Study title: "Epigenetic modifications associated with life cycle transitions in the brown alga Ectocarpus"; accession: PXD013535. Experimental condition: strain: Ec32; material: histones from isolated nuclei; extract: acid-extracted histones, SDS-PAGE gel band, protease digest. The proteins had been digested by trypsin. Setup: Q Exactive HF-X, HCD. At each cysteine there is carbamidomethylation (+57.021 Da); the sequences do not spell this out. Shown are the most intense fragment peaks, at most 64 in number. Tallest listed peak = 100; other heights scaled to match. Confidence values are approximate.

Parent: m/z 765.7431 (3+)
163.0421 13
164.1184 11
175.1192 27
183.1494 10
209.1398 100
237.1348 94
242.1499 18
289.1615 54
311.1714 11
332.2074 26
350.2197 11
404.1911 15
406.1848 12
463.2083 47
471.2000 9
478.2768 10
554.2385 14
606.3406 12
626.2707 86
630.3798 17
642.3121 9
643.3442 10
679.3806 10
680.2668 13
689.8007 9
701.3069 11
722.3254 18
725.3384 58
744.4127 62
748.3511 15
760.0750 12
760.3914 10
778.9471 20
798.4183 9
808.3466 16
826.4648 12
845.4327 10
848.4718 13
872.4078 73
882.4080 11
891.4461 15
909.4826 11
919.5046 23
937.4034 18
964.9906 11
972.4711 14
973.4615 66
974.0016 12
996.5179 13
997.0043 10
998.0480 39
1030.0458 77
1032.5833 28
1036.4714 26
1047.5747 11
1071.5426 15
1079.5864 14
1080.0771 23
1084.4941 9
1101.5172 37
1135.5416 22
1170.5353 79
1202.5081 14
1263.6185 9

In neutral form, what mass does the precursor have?
Subtract 1.00728 from the m/z and multiply the result by 3: 2294.207 Da.

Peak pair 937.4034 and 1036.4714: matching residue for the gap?
The difference is 99.0680, which corresponds to valine (V), residue mass 99.0684.

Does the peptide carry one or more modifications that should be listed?
Yes, oxidation on M15 and deamidation on N17.

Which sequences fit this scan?
HVLQQLEALKVVEKM[Oxidation]EN[Deamidated]GGR (confident)

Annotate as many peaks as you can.
175.1192 [y1]; 209.1398 [a2]; 237.1348 [b2]; 242.1499 [internal-LQ]; 289.1615 [y3]; 332.2074 [b3-H2O]; 350.2197 [b3]; 404.1911 [y4]; 478.2768 [b4]; 606.3406 [b5]; 630.3798 [b11^2+]; 680.2668 [y6]; 744.4127 [parent-CH4SO^3+]; 760.0750 [parent-NH3^3+]; 845.4327 [y15^2+]; 848.4718 [b7]; 909.4826 [y16^2+]; 919.5046 [b8]; 937.4034 [y8]; 964.9906 [y17-NH3^2+]; 972.4711 [y9-CH4SO]; 998.0480 [y18-CH4SO^2+]; 1030.0458 [y18^2+]; 1032.5833 [b9]; 1036.4714 [y9]; 1047.5747 [y19-CH4SO^2+]; 1071.5426 [y10-CH4SO]; 1079.5864 [y19^2+]; 1135.5416 [y10]; 1263.6185 [y11]

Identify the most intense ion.
You are looking at a2 at m/z 209.1398, which corresponds to the first 2 residues (HV), charge 1+, minus CO.

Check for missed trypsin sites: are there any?
2 skipped, after K10 and K14.